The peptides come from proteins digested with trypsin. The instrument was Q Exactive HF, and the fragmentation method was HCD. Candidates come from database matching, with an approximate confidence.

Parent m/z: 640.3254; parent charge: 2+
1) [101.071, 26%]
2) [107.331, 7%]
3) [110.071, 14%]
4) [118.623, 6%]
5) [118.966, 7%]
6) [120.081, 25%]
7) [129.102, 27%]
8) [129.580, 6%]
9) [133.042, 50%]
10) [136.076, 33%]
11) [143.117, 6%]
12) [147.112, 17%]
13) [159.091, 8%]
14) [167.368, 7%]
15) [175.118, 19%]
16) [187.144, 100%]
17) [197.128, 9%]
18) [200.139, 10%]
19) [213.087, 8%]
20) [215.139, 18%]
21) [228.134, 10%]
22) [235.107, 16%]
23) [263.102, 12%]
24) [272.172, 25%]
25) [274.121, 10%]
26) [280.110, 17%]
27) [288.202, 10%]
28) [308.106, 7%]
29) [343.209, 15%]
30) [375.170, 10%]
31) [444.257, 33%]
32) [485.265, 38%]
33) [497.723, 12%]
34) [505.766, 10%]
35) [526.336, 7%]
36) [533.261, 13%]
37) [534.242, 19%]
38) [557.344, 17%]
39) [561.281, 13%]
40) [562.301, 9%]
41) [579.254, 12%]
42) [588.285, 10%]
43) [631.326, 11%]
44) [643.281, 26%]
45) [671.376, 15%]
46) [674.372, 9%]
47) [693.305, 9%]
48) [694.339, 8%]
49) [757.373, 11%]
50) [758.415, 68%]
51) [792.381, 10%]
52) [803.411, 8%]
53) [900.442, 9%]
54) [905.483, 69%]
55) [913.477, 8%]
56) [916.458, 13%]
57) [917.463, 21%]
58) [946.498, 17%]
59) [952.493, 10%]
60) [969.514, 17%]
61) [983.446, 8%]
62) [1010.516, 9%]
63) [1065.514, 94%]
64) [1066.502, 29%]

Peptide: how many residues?
The peptide has 11 residues.

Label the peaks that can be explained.
m/z 175.118: y1 +R
m/z 272.172: y2 +P
m/z 343.209: y3 +A
m/z 444.257: y4 +T
m/z 557.344: y5 +I
m/z 758.415: y7 +SN
m/z 905.483: y8 +F
m/z 1065.514: y9 +C[Carbamidomethyl]
m/z 533.261: y9^2+
m/z 215.139: b2 +TI
m/z 375.170: b3 +C[Carbamidomethyl]
m/z 197.128: b2-H2O
m/z 187.144: a2
m/z 631.326: p-H2O^2+
m/z 200.139: NI-CO internal
m/z 228.134: NI internal
m/z 235.107: FS internal
m/z 274.121: IC[Carbamidomethyl] internal
m/z 280.110: C[Carbamidomethyl]F-CO internal
m/z 308.106: C[Carbamidomethyl]F internal
m/z 120.081: imm F
m/z 133.042: imm C(cam)

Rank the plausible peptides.
TIC[Carbamidomethyl]FSNITAPR
Estimated probability: 0.99
Other possibilities: none close

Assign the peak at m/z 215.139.
The annotation at m/z 215.139 is b2, which stands for the first 2 residues (TI), charge 1+.